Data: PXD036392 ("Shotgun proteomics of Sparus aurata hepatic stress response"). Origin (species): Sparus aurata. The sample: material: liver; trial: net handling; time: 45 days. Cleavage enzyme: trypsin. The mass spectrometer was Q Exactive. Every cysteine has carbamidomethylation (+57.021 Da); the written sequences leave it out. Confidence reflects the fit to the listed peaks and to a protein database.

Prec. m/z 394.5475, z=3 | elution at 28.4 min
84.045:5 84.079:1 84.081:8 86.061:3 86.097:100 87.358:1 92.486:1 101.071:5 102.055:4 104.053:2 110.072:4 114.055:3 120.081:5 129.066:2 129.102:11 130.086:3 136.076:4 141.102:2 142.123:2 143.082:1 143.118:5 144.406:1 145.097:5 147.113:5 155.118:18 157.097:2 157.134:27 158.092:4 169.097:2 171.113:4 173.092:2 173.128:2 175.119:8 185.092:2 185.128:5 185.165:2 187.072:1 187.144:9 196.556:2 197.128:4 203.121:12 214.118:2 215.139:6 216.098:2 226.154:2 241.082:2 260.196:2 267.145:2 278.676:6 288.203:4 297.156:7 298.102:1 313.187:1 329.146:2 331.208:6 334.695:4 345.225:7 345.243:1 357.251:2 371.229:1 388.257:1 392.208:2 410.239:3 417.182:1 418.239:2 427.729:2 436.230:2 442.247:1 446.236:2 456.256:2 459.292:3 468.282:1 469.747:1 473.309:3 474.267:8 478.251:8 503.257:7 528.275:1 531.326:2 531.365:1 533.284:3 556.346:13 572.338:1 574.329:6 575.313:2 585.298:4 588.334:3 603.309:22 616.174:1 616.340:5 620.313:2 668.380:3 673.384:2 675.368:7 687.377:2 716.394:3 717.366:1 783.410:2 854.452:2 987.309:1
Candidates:
1. [Acetyl]-AITADHIRDK, probability 99%
Modifications: acetylation on the N-terminus
Monoisotopic mass: 1180.6200 Da
Precursor error: +0.5 ppm
Intensity explained: 34%
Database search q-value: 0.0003
Protein: BolA family member 2B (BOLA2B, A0A671URR6)
Residues: 2-11
Species: Sparus aurata
Observed mass: 1180.621 Da
Order not fixed by the main ion series: R8-D9
Annotated peaks: 147.113 y1, 418.239 y3, 531.326 y4, 668.380 y5, 334.695 y5++, 783.410 y6, 392.208 y6++, 854.452 y7, 427.729 y7++, 478.251 y8++, 114.055 b1, 129.102 y1-H2O, 130.086 y1-NH3, 86.061 a1, 84.081 imm K-NH3, 86.097 imm L/I, 110.072 imm H